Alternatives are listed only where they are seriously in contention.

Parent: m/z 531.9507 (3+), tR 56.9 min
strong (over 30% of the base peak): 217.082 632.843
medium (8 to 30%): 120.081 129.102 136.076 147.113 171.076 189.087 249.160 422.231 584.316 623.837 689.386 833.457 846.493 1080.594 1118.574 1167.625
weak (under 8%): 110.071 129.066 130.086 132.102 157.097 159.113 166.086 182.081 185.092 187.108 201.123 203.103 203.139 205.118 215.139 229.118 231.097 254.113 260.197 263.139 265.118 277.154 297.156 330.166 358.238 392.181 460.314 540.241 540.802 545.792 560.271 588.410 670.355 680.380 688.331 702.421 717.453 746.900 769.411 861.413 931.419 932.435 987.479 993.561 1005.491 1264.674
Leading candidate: TDLPSSFEEKSIIK - almost certain, 99%
Modifications: none
Calculated mass: 1592.8298 Da
Intensity explained: 62%
Bonds covered: 12 of 13
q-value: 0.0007
Protein's organism: Homo sapiens
Observed mass: 1592.830 Da
Ions assigned: 632.843: y11++; 217.082: b2; 689.386: y12++; 1167.625: y10; 584.316: y10++; 189.087: a2; 1080.594: y9; 129.102: y1-H2O; 846.493: y7; 147.113: y1; 623.837: y11-H2O++; 120.081: imm. F; 422.231: y11+++; 993.561: y8; 185.092: int PS; 717.453: y6; 540.802: y9++; 260.197: y2; 746.900: y13++; 201.123: int SI; 330.166: b3; 157.097: int PS-CO; 229.118: int DL; 1264.674: y11; 130.086: y1-NH3; 460.314: y4; 588.410: y5; 680.380: y12-H2O++

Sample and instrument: Sample source (organism): Homo sapiens. Conditions of this sample: extract: HLA-I bound peptides (immunoprecipitation). Sample preparation did not include digestion with a protease. Acquisition: HCD on Orbitrap Fusion Lumos.